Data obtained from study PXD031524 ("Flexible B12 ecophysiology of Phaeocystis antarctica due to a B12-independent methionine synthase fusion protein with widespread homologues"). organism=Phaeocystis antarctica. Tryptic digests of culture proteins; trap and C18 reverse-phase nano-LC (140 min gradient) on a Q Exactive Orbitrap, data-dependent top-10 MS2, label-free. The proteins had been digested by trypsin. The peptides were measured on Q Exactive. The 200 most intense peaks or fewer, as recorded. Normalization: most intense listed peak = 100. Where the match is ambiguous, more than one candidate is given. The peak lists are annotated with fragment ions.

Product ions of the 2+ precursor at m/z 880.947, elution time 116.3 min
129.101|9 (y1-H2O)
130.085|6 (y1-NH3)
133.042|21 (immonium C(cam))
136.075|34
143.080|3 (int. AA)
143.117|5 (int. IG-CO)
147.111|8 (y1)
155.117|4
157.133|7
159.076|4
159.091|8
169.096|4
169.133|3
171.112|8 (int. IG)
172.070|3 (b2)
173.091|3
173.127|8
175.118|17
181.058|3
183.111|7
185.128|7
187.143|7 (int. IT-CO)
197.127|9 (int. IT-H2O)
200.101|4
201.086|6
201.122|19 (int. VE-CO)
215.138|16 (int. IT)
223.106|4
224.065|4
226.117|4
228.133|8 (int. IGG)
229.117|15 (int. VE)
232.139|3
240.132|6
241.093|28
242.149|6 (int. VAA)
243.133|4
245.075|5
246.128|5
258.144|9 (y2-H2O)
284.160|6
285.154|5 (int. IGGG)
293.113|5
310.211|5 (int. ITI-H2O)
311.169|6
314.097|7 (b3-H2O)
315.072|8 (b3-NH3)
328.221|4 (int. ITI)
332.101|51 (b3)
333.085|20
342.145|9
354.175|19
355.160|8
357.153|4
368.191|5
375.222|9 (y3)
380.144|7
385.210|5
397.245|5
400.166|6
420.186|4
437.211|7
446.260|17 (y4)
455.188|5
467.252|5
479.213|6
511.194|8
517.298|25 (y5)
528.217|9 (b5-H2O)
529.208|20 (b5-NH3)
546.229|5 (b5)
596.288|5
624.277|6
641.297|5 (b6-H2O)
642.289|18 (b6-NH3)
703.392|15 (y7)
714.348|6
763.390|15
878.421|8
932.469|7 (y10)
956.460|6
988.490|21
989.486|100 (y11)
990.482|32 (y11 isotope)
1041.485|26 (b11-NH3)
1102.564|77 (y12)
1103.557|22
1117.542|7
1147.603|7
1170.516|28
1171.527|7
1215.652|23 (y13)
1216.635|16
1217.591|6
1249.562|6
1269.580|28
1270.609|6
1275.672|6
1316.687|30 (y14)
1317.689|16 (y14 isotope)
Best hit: NGC[Carbamidomethyl]ITIIGGGDSVAAVEK (0.99)
Monoisotopic mass: 1759.8774 Da; Matched intensity: 56%; Bonds covered: 12 of 17; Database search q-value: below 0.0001; Protein match: Phosphoglycerate kinase (PANT1444_LOCUS16923, A0A7S0F4H3); Residues the ladder does not order: N1-G2, G9-D11, S12-V13, V16-E17